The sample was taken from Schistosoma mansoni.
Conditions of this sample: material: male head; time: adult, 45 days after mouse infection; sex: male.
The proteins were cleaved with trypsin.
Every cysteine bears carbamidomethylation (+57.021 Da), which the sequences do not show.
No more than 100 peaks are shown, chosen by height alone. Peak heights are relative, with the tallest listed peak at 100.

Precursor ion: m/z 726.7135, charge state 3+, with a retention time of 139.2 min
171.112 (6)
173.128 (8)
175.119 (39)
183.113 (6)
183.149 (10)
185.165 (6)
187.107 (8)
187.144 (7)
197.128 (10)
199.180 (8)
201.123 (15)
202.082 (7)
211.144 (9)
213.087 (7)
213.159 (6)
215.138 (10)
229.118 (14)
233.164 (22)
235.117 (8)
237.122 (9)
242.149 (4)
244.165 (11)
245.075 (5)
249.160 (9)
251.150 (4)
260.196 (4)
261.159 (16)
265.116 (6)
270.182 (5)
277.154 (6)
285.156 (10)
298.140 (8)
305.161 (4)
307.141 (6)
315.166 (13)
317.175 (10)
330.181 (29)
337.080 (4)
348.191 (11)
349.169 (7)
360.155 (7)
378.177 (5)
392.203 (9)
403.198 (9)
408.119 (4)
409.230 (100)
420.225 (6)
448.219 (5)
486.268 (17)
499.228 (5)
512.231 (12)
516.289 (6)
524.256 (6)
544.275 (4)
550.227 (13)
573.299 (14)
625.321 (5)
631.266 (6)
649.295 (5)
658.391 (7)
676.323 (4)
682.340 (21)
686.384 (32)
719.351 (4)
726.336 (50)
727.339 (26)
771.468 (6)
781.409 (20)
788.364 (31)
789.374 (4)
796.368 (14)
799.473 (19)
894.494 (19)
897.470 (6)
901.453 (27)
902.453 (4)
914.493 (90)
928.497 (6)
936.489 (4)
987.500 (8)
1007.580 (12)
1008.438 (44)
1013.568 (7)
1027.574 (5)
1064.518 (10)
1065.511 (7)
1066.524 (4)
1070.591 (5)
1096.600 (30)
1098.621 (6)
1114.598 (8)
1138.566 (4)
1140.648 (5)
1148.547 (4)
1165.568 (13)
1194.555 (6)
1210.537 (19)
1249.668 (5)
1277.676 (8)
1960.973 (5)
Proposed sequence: RTIDSLLDVTYLTYDPHR
Conf.: confident
Calculated mass: 2177.1117 Da
Precursor mass error: +3.2 ppm
Protein: DUF3800 domain-containing protein (G4LX23)
Residues the ladder does not order: R1-D4, T13-Y14, P16-H17
Ion assignments: 173.128: int(SL-28); 175.119: y1; 183.113: int(SL-18); 187.144: int(TI-28); 197.128: int(TI-18); 201.123: int(SL); 213.087: int(DP); 215.138: int(TI); 229.118: int(ID); 235.117: int(PH); 237.122: int(TY-28); 249.160: int(YL-28); 265.116: int(TY); 277.154: int(YL); 392.203: y3-17; 409.230: y3; 486.268: b4; 524.256: y4; 573.299: b5; 658.391: a6; 686.384: b6; 771.468: a7; 788.364: y6; 789.374: y6+i; 799.473: b7; 897.470: b8-17; 901.453: y7; 902.453: y7+i; 914.493: b8; 1013.568: b9; 1064.518: y8; 1096.600: b10-18; 1148.547: y9-17; 1165.568: y9; 1277.676: b11